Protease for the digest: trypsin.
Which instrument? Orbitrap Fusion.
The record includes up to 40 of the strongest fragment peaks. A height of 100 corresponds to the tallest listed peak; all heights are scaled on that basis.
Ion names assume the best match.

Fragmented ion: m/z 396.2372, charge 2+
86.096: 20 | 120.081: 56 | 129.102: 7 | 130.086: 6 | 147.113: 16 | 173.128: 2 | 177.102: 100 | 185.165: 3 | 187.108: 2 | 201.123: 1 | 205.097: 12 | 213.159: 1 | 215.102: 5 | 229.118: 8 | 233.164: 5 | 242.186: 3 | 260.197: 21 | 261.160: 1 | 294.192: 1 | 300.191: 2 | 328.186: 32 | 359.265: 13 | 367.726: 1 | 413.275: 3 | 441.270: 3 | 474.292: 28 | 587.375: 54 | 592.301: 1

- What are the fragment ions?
  - y1, 147.113
- y2, 260.197
- y3, 359.265
- y4, 474.292
- y5, 587.375
- y5²⁺, 294.192
- y6²⁺, 367.726
- b2, 205.097
- y1-H2O, 129.102
- y1-NH3, 130.086
- y2-H2O, 242.186
- a2, 177.102
- internal VI-CO, 185.165
- internal DV-CO, 187.108
- internal ID-CO, 201.123
- internal VI, 213.159
- internal DV, 215.102
- internal ID, 229.118
- internal FI-CO, 233.164
- internal FI, 261.160
- internal IDV, 328.186
- internal IDVI, 441.270
- immonium L/I, 86.096
- immonium F, 120.081

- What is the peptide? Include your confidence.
  GFIDVIK
Confidence in the match: secure, 99%

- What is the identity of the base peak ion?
  m/z 177.102 is labelled a2, which refers to the first 2 residues (GF), charge 1+, minus CO.

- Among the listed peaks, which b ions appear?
  b2.

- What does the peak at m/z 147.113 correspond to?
  You are looking at y1 at m/z 147.113, which corresponds to the last residue (K), charge 1+.